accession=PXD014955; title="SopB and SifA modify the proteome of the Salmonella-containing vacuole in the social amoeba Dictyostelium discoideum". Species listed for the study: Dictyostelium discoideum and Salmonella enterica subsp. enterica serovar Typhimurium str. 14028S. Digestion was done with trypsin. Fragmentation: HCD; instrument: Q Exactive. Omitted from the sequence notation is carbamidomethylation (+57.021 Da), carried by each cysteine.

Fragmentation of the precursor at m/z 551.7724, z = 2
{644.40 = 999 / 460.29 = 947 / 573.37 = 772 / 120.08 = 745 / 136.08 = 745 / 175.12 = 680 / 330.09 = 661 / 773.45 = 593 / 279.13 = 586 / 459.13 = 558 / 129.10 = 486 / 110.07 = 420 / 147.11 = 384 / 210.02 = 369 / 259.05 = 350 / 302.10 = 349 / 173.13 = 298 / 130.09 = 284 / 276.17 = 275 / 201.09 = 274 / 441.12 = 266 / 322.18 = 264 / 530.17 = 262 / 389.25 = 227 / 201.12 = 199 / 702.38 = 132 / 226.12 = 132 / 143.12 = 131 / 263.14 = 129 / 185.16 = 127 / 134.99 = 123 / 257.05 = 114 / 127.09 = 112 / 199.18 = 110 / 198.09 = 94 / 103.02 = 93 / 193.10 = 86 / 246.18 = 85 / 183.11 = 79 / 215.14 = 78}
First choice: [+27.9949]-DDAEAIAITR, fairly confident
Chemical formula: C45H75N13O19; Calculated monoisotopic mass: 1101.5302 Da; Precursor error: +0.0 ppm; Share of listed intensity explained: 54%; Bonds covered: 8 of 9; From protein: Methylcrotonoyl-CoA carboxylase beta chain, mitochondrial (mccb, Q8T2J9); Protein's organism: Dictyostelium discoideum; Residues the ladder does not order: D1-D2
Annotated peaks: 175.12 y1; 201.09 int AE; 215.14 int IT; 259.05 b2; 276.17 y2; 302.10 a3; 330.09 b3; 389.25 y3; 441.12 b4-H2O; 459.13 b4; 460.29 y4; 530.17 b5; 573.37 y5; 644.40 y6; 773.45 y7